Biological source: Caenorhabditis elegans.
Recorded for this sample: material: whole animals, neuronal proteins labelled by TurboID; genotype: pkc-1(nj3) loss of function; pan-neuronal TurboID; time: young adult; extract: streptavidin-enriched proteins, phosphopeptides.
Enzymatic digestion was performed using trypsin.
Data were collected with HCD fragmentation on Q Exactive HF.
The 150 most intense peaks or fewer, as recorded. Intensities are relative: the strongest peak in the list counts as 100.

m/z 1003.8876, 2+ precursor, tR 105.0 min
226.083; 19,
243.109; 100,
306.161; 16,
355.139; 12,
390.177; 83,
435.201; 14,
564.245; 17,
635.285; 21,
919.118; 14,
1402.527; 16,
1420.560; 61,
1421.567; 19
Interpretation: NQFVES(ph)DEEDVAEEMR
Estimated probability: 0.90
Modifications: phosphorylation on S6
Molecular formula: C78H120N21O37PS
Theoretical neutral mass: 2005.7612 Da
Share of listed intensity explained: 89%
Bond coverage: 6 of 15
Protein: UBA domain-containing protein (CELE_T24B8.7, G5EG81)
Organism: Caenorhabditis elegans
Stretches of unproven order: N1-Q2, V4-V11, M15-R16
Peaks accounted for: 226.083 b2-NH3, 243.109 b2, 306.161 y2, 390.177 b3, 435.201 y3, 564.245 y4, 635.285 y5, 1420.560 y12-H3PO4, 1421.567 y12-H3PO4 isotope